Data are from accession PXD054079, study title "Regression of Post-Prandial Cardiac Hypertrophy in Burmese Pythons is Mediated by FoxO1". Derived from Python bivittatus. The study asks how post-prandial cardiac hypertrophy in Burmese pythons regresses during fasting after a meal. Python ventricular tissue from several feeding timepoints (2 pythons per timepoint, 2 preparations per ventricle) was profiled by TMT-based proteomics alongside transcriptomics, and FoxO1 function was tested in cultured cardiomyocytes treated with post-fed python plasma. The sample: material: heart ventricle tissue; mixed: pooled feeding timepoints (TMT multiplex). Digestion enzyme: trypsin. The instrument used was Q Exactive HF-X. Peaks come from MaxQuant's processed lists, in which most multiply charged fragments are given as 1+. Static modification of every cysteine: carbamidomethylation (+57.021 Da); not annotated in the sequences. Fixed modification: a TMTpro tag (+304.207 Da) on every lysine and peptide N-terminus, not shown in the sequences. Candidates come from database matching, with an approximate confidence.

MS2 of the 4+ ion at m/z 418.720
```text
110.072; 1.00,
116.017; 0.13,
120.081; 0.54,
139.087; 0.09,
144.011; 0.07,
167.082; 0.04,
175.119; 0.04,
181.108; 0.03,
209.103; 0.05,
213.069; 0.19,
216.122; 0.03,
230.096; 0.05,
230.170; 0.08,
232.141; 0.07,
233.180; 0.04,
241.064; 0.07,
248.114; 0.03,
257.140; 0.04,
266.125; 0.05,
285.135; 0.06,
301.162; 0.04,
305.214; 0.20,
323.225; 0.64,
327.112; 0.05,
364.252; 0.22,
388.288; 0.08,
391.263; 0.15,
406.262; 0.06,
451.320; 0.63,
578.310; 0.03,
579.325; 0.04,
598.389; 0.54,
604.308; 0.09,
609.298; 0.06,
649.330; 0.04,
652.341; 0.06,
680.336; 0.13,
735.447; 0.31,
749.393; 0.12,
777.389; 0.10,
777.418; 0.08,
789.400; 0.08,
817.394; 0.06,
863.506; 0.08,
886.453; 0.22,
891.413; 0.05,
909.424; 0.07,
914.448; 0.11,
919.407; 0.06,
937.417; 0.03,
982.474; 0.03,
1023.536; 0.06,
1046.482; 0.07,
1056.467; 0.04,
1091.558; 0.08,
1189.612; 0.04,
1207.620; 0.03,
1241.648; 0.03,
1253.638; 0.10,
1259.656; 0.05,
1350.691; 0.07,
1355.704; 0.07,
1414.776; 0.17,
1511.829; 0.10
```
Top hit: CPSCGAHFK
Reliability: 0.99
PTMs: only the fixed ones | Elemental formula: C60[13C]14H116N16[15N]4O19S2 | Intensity explained: 50% | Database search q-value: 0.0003 | From protein: Cytochrome c oxidase subunit 5B, mitochondrial (LOC103060412, A0A9F2WGP7) | Taxon: Python bivittatus | Order taken from the database: P2-S3, G5-A6
Peak assignments: y1 at 451.320, y2 at 598.389, y3 at 735.447, y5 at 863.506, y6 at 1023.536, y8 at 1207.620, y8²⁺ at 604.308, b3 at 649.330, b6 at 937.417, y8-H2O at 1189.612, b6-H2O at 919.407, b7-H2O at 1056.467, a6 at 909.424, int AH-CO at 181.108, int AH at 209.103, int HF-CO at 257.140, int GAH at 266.125, int HF at 285.135, H immonium at 110.072, F immonium at 120.081, tag ion at 305.214